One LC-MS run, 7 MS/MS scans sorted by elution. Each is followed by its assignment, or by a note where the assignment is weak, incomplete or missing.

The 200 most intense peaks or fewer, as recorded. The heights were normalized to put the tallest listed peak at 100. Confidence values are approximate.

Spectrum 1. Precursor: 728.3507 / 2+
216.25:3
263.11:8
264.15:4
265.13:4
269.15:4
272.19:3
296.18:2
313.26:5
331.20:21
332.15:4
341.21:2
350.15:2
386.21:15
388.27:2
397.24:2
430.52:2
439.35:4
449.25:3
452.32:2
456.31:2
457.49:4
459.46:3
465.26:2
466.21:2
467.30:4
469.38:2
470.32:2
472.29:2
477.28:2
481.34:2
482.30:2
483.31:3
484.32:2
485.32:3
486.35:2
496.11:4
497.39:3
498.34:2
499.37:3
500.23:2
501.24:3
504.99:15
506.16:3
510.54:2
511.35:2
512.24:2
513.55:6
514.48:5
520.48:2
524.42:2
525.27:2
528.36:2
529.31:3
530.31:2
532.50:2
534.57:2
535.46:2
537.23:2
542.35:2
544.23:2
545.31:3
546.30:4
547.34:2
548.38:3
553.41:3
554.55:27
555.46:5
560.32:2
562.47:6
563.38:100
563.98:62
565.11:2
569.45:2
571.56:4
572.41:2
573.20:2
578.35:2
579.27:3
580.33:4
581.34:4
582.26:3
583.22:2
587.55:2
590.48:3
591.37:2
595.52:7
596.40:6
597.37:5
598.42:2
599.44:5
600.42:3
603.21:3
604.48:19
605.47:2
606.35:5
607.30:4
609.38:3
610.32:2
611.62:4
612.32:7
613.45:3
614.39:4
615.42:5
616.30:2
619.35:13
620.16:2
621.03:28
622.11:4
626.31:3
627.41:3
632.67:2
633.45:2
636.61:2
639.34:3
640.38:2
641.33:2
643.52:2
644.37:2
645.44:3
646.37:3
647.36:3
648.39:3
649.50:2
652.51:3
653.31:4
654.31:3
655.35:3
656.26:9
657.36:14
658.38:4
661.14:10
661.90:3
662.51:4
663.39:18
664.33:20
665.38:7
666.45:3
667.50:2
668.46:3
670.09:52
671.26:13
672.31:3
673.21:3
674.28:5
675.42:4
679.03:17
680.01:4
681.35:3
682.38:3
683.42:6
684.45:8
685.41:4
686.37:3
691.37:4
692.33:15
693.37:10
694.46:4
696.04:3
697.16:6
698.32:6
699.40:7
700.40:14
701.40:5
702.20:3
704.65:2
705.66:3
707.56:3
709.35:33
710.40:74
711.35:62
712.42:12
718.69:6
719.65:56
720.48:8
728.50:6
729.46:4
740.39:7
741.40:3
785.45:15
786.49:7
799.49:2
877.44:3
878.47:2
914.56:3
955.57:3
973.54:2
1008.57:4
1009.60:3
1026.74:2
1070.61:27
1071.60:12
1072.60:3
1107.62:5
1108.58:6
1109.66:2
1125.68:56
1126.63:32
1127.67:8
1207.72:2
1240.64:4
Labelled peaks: {"386.21": "y3", "501.24": "y4", "657.36": "y5", "785.45": "y6", "914.56": "y7", "1125.68": "y9", "563.38": "y9(2+)", "1240.64": "y10", "621.03": "y10(2+)", "216.25": "b2", "331.20": "b3", "799.49": "b7", "955.57": "b8", "1070.61": "b9", "604.48": "b10(2+)", "670.09": "b11(2+)", "639.34": "y5-18", "1107.62": "y9-18", "1108.58": "y9-17", "554.55": "y9-18(2+)", "313.26": "b3-18", "525.27": "b5-17", "653.31": "b6-18", "719.65": "precursor-18(2+)", "658.38": "y5 13C", "786.49": "y6 13C", "1071.60": "b9 13C", "1109.66": "y9-17 13C", "1126.63": "y9 13C"}
Candidate: SKDPNEKRDHMV
Probability: 0.99

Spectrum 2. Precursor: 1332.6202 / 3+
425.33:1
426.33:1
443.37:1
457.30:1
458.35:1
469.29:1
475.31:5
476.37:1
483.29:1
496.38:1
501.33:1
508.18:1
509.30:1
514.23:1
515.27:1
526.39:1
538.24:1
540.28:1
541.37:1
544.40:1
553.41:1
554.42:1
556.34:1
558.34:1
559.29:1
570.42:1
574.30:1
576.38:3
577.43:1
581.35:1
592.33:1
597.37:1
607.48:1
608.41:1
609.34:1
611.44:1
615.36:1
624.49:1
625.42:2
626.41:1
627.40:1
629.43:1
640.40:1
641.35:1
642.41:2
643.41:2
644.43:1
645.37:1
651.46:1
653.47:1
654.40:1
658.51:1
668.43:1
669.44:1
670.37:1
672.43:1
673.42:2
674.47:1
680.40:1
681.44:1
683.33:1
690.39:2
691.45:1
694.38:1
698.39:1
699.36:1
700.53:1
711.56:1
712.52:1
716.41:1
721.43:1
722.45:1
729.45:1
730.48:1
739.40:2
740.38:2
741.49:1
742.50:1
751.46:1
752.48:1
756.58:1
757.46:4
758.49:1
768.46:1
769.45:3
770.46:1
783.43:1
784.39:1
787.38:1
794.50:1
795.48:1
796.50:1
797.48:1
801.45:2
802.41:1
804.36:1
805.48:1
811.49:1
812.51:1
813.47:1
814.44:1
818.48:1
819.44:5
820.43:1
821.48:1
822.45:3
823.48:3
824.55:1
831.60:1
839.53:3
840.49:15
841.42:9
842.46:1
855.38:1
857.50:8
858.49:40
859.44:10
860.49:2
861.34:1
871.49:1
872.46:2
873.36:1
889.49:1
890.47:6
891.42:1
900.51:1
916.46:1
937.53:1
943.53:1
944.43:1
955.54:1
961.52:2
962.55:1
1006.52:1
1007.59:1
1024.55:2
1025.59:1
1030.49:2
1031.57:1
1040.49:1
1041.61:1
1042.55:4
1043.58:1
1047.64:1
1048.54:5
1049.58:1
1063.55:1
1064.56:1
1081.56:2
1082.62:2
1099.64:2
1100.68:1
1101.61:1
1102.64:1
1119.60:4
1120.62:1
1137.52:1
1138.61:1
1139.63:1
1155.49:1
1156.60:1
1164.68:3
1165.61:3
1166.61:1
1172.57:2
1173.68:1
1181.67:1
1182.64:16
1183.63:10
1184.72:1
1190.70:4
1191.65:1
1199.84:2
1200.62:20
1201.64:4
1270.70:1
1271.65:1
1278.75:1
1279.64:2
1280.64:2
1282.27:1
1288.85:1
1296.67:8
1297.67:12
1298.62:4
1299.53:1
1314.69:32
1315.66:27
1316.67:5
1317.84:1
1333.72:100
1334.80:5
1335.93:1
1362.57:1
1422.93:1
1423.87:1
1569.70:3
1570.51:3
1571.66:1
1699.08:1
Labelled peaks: {"822.45": "y7", "1190.70": "y32(3+)", "1182.64": "b13", "673.42": "b8-18", "1164.68": "b13-18", "757.46": "b16-18(2+)", "1119.60": "b22-18(2+)", "1297.67": "y11 or b14", "674.47": "b8-18 13C", "1183.63": "b13 13C"}
Candidate: AGEPAPPAPAPPEDHPDEEM(+15.99)GFTIDIKSFLKPGEKTY as its M+1 isotope
Probability: 0.65
Also possible: anything else (confidence 0.35)

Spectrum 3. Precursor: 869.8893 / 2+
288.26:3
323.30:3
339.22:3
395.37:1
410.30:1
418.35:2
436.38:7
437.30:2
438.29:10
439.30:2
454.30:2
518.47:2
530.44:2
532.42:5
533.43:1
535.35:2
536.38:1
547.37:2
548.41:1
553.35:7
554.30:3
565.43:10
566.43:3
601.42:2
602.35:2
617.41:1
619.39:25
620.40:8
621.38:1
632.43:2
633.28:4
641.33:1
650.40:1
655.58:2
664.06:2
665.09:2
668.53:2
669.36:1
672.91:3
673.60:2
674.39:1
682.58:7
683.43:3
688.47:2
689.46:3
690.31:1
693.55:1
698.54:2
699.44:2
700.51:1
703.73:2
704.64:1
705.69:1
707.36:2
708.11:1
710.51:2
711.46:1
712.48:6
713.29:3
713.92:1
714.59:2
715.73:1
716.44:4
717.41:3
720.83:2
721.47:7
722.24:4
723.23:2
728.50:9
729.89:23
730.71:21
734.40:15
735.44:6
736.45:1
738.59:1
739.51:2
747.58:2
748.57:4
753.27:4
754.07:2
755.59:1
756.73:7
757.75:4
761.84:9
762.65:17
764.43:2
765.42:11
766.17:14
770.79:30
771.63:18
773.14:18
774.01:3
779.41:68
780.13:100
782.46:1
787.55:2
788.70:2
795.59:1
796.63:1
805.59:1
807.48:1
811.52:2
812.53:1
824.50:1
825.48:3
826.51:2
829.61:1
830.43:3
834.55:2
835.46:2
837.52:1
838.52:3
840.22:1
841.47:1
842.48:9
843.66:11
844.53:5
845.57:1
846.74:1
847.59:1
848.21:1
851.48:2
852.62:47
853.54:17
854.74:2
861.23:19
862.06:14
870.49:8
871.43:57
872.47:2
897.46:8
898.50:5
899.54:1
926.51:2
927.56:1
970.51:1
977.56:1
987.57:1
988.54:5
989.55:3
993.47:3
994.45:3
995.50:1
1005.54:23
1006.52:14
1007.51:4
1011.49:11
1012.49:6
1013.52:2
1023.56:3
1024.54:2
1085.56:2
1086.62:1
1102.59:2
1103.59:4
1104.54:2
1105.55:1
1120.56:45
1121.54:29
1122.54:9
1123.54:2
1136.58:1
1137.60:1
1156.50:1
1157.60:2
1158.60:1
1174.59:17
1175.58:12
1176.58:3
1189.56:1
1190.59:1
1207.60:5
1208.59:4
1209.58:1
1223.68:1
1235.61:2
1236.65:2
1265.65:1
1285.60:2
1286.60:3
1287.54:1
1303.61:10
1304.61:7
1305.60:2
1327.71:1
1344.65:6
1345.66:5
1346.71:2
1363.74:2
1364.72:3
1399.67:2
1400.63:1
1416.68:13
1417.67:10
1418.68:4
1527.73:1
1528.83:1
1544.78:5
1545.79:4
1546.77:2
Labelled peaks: {"532.42": "y4", "619.39": "y5", "734.40": "y6", "897.46": "y7", "1011.49": "y8", "1174.59": "y9", "1303.61": "y10", "1416.68": "y11", "1544.78": "y12", "773.14": "y12(2+)", "323.30": "b3", "436.38": "b4", "565.43": "b5", "728.50": "b6", "842.48": "b7", "1005.54": "b8", "1120.56": "b9", "1207.60": "b10", "1344.65": "b11", "729.89": "b12(2+)", "779.41": "b13(2+)", "602.35": "y5-17", "716.44": "y6-18", "993.47": "y8-18", "994.45": "y8-17", "1157.60": "y9-17", "1285.60": "y10-18", "1286.60": "y10-17", "418.35": "b4-18", "825.48": "b7-17", "988.54": "b8-17", "1103.59": "b9-17", "861.23": "precursor-18(2+)", "437.30": "b4 13C", "533.43": "y4 13C", "566.43": "b5 13C", "620.40": "y5 13C", "735.44": "y6 13C", "826.51": "b7-17 13C", "898.50": "y7 13C", "989.55": "b8-17 13C", "995.50": "y8-17 13C", "1006.52": "b8 13C", "1012.49": "y8 13C", "1104.54": "b9-17 13C", "1121.54": "b9 13C", "1158.60": "y9-17 13C", "1175.58": "y9 13C", "1208.59": "b10 13C", "1287.54": "y10-17 13C", "1304.61": "y10 13C", "1345.66": "b11 13C", "1417.67": "y11 13C", "1545.79": "y12 13C"}
Candidate: GHKLEYNYN(+0.98)SHNVY
Probability: 0.99

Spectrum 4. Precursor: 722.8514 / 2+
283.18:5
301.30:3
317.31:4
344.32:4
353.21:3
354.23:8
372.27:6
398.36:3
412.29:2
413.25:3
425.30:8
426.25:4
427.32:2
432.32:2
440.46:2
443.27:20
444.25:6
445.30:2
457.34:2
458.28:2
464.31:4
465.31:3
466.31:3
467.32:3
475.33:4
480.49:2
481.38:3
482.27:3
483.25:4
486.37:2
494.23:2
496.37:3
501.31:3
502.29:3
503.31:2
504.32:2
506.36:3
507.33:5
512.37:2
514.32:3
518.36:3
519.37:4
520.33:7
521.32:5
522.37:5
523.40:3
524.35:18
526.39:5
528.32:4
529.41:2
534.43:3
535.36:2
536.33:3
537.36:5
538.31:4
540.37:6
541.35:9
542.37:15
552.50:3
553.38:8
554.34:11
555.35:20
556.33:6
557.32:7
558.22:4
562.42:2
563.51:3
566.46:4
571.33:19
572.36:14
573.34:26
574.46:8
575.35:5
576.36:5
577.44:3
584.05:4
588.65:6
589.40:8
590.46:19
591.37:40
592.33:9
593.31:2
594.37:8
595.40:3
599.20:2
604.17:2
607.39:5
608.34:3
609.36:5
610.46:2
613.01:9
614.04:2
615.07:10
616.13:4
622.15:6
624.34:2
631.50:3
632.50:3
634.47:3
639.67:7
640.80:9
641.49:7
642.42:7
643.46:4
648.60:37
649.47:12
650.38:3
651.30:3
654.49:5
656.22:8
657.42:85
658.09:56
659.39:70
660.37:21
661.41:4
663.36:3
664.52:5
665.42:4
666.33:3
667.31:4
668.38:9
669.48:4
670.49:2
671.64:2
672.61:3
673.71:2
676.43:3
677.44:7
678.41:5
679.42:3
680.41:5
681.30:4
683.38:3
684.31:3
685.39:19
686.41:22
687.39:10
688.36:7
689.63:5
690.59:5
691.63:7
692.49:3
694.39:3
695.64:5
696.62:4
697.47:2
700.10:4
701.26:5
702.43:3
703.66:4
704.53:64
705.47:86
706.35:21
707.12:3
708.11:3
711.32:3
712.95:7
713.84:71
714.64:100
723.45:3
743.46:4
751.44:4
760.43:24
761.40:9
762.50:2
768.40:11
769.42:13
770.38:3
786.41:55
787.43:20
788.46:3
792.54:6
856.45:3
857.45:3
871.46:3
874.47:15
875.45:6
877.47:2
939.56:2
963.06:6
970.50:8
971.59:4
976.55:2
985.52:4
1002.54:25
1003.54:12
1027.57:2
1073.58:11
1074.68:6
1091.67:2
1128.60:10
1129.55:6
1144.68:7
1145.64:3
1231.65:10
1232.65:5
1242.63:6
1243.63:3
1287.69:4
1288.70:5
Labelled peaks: {"317.31": "y3", "475.33": "y5", "562.42": "y6", "659.39": "y7", "760.43": "y8", "874.47": "y9", "1002.54": "y10", "1073.58": "y11", "1231.65": "y13", "301.30": "b4", "372.27": "b5", "443.27": "b6", "571.33": "b7", "685.39": "b8", "786.41": "b9", "970.50": "b11", "1027.57": "b12", "1128.60": "b13", "1242.63": "b14", "856.45": "y9-18", "283.18": "b4-18", "354.23": "b5-18", "425.30": "b6-18", "554.34": "b7-17", "667.31": "b8-18", "668.38": "b8-17", "768.40": "b9-18", "769.42": "b9-17", "713.84": "precursor-18(2+)", "444.25": "b6 13C", "660.37": "y7 13C", "669.48": "b8-17 13C", "761.40": "y8 13C", "770.38": "b9-17 13C", "787.43": "b9 13C", "875.45": "y9 13C", "971.59": "b11 13C", "1003.54": "y10 13C", "1074.68": "y11 13C", "1129.55": "b13 13C", "1232.65": "y13 13C", "1243.63": "b14 13C"}
Candidate: AAASAAQNTPSGTNAL
Probability: 0.99

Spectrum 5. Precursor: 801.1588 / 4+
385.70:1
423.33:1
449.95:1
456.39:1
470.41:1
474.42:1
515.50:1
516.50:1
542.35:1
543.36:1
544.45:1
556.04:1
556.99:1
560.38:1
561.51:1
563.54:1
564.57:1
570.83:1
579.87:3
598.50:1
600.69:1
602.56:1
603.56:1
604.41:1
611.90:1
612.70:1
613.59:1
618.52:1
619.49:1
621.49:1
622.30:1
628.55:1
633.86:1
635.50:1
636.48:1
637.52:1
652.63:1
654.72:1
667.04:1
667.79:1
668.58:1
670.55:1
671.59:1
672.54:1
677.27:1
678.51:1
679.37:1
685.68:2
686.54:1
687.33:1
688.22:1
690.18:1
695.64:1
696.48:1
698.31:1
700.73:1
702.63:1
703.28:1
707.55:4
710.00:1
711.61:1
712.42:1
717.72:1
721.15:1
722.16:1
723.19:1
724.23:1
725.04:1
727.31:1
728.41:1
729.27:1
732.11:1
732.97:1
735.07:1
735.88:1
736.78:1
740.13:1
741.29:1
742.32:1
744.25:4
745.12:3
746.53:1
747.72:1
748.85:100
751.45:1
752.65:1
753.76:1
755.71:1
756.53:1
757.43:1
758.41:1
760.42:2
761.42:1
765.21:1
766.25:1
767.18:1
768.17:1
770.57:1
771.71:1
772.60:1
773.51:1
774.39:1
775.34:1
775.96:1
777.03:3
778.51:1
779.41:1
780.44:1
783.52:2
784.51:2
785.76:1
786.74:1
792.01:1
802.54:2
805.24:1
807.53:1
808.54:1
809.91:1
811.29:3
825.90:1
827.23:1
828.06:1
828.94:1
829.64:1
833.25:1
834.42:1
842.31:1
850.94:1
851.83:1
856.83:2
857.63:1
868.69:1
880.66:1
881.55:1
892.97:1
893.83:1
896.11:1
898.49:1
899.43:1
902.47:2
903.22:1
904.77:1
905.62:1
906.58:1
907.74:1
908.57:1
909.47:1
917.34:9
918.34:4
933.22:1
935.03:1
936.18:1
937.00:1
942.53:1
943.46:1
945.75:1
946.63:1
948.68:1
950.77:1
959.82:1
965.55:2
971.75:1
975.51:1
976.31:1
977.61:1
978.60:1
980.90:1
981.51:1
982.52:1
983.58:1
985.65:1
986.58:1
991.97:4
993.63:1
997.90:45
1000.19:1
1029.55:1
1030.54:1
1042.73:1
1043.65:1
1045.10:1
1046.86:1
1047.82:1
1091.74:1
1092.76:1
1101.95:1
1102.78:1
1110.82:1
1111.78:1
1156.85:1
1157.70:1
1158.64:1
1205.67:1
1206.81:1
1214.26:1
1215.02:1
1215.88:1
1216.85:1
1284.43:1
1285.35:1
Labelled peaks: {"917.34": "y16(2+)", "744.25": "a7"}
Candidate: VLPGMHHPIQMKPADSEKNNAVEDRKLF
Probability: 0.60
Also possible: anything else (confidence 0.40)

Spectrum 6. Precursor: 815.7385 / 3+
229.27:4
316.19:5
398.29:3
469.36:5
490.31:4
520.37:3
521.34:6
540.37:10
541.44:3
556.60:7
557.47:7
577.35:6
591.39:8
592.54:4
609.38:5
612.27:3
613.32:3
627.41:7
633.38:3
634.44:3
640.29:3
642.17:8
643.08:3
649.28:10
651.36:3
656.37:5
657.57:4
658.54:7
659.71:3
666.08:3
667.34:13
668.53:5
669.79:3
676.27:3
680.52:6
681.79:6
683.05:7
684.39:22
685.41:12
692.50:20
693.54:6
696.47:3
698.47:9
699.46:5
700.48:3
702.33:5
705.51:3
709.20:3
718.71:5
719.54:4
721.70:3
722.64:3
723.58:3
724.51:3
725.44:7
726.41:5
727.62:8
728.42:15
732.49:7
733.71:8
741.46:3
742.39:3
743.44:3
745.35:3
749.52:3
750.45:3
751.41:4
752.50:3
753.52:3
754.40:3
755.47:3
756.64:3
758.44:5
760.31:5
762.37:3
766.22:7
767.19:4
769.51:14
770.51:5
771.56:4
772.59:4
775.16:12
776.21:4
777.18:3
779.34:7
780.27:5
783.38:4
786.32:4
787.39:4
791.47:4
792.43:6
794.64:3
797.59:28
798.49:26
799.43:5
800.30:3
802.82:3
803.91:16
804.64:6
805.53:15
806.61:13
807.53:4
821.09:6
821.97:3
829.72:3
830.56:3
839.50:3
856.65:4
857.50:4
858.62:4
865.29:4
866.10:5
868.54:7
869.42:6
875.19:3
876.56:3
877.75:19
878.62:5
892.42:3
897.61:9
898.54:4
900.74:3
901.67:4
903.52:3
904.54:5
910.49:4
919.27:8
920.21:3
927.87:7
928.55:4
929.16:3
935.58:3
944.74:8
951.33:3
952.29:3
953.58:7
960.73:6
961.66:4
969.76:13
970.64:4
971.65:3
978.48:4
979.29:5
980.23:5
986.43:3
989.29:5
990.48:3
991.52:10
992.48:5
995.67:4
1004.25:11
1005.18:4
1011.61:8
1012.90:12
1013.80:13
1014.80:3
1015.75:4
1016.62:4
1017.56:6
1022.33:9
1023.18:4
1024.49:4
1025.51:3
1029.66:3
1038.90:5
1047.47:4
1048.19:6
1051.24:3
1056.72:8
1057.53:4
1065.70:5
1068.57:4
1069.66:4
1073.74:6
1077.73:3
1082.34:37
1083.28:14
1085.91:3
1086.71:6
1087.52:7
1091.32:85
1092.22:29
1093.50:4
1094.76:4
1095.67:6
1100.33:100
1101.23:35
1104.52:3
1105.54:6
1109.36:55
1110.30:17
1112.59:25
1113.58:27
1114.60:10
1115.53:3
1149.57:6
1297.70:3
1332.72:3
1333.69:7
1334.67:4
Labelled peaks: {"229.27": "y2", "490.31": "y5", "591.39": "y6", "692.50": "y7", "805.53": "y8", "876.56": "y9", "991.52": "y10", "1333.69": "y14", "398.29": "b5", "469.36": "b6", "540.37": "b7", "627.41": "b8", "698.47": "b9", "769.51": "b10", "897.61": "b11", "1011.61": "b12", "1112.59": "b13", "649.28": "b15(2+)", "877.75": "b20(2+)", "1022.33": "b23(2+)", "1109.36": "b25(2+)", "919.27": "b21-18(2+)", "969.76": "b22-18(2+)", "1100.33": "b25-18(2+)", "541.44": "b7 13C", "693.54": "y7 13C", "699.46": "b9 13C", "770.51": "b10 13C", "898.54": "b11 13C", "992.48": "y10 13C", "1334.67": "y14 13C"}
Candidate: AALAAAASAAQNTPSGTN(+0.98)ALTTSSSPL
Probability: 0.80
Also possible: anything else (confidence 0.20)

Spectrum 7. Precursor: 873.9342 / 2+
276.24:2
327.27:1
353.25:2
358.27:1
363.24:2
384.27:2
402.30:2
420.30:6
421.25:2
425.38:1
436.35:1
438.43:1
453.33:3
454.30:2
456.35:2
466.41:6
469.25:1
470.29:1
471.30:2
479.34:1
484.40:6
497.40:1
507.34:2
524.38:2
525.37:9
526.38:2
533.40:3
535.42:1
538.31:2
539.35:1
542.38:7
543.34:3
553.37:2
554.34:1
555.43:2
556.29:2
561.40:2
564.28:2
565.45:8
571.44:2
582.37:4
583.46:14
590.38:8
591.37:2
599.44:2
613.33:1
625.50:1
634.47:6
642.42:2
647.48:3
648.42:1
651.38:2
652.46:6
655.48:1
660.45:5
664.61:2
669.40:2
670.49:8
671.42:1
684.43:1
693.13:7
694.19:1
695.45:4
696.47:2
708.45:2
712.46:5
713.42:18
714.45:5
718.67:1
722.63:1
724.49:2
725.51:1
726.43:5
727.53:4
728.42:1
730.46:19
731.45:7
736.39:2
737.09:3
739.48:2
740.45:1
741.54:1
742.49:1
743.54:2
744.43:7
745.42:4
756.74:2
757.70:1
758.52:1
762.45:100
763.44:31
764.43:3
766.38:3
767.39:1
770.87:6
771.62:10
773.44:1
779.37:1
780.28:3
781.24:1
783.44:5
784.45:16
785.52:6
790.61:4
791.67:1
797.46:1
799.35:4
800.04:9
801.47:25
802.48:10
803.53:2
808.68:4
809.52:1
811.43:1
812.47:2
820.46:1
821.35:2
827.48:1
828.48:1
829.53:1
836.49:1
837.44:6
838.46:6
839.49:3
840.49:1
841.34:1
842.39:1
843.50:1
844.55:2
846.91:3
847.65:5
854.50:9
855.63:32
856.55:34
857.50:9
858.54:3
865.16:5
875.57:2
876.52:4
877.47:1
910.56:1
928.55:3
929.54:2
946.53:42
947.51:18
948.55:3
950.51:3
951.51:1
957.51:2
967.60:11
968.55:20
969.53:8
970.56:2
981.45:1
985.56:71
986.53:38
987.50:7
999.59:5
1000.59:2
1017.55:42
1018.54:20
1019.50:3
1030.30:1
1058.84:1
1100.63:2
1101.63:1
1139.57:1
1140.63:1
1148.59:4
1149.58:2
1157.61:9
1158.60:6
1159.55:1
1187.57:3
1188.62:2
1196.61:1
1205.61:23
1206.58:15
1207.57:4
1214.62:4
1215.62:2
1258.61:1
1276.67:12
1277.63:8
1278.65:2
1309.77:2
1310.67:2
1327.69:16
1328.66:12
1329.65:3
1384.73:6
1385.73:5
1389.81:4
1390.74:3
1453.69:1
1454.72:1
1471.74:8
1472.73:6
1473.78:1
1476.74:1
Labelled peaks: {"420.30": "y5", "533.40": "y6", "590.38": "y7", "647.48": "y8", "762.45": "y9", "946.53": "y11", "1017.55": "y12", "1148.59": "y13", "1205.61": "y14", "1276.67": "y15", "1389.81": "y16", "471.30": "b5", "542.38": "b6", "730.46": "b8", "801.47": "b9", "985.56": "b11", "1100.63": "b12", "1157.61": "b13", "1214.62": "b14", "1327.69": "b15", "1384.73": "b16", "1471.74": "b17", "402.30": "y5-18", "744.43": "y9-18", "928.55": "y11-18", "999.59": "y12-18", "1187.57": "y14-18", "453.33": "b5-18", "525.37": "b6-17", "582.37": "b7-17", "712.46": "b8-18", "713.42": "b8-17", "783.44": "b9-18", "784.45": "b9-17", "854.50": "b10-18", "967.60": "b11-18", "968.55": "b11-17", "421.25": "y5 13C", "526.38": "b6-17 13C", "543.34": "b6 13C", "591.37": "y7 13C", "648.42": "y8 13C", "714.45": "b8-17 13C", "731.45": "b8 13C", "763.44": "y9 13C", "785.52": "b9-17 13C", "802.48": "b9 13C", "947.51": "y11 13C", "969.53": "b11-17 13C", "986.53": "b11 13C", "1018.54": "y12 13C", "1101.63": "b12 13C", "1149.58": "y13 13C", "1158.60": "b13 13C", "1206.58": "y14 13C", "1215.62": "b14 13C", "1277.63": "y15 13C", "1328.66": "b15 13C", "1385.73": "b16 13C", "1390.74": "y16 13C", "1472.73": "b17 13C"}
Candidate: NVGSLAGMAALN(+0.98)GGLGSSGL
Probability: 0.99

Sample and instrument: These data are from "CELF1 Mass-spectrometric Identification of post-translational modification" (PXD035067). Taxon: Homo sapiens. Enzyme: chymotrypsin. Fragment spectra were generated by CID and measured on Orbitrap Fusion Lumos. Fragment masses are of low resolution, good to about 0.5 m/z.